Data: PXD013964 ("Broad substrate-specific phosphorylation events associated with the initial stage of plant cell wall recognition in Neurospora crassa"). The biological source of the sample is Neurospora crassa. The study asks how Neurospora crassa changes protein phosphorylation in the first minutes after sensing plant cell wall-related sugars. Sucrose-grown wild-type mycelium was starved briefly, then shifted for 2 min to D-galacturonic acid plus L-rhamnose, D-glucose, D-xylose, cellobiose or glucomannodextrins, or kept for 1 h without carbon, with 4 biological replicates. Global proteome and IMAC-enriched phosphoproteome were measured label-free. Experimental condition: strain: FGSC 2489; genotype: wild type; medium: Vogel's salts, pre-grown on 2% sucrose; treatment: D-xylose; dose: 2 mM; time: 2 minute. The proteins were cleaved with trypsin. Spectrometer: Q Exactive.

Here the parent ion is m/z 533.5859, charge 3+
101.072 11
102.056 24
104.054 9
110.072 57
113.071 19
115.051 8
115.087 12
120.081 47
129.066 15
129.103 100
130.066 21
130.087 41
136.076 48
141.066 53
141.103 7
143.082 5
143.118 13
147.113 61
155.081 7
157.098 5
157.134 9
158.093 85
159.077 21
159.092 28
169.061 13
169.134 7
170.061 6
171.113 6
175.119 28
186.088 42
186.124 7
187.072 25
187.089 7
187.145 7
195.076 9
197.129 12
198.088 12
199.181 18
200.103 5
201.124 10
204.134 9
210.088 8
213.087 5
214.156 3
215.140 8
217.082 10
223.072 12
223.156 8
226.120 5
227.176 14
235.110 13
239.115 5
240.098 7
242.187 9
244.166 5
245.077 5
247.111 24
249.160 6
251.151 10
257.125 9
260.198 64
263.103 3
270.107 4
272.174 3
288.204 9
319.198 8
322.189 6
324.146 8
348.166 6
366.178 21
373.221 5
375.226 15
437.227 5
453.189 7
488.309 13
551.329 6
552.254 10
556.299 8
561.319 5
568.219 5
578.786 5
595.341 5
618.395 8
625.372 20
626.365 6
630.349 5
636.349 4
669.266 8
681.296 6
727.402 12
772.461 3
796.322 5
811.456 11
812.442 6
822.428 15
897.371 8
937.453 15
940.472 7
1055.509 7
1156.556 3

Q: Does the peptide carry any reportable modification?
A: No, none to report.

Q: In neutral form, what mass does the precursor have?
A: It is 1597.736 Da, since (m/z − 1.00728) × 3 gives that value.

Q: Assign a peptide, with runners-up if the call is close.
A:
  NAAGETDEWHIDLK (confidence 0.99)

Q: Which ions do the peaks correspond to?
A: 129.10 y1-H2O+, 158.09 a2+, 260.20 y2+, 147.11 y1+, 110.07 immonium H, 186.09 b2+, 130.09 y1-NH3+, 159.09 immonium W, 102.06 immonium E, 366.18 int. HID, 625.37 y5+, 375.23 y3+, 169.06 b2-NH3+, 488.31 y4+, 811.46 y6+, 552.25 int. WHID, 257.13 b3+, 242.19 y2-H2O+, 240.10 b3-NH3+, 453.19 int. EWH, 187.09 b2+ iso1, 1055.51 y8+, 568.22 int. DEWH, 239.12 b3-H2O+, 437.23 int. WHI, 578.79 y9++, 200.10 int. AAG, 1156.56 y9+

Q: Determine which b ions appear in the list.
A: b2 and b3.

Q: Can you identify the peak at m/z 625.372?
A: Peak m/z 625.372 -> y5+: the last 5 residues (HIDLK), charge 1+.

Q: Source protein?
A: Oleate-induced peroxisomal protein (NCU06643, F5HDG5), residues 45 to 58.

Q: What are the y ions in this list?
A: y1, y2, y3, y4, y5, y6, y8 and y9.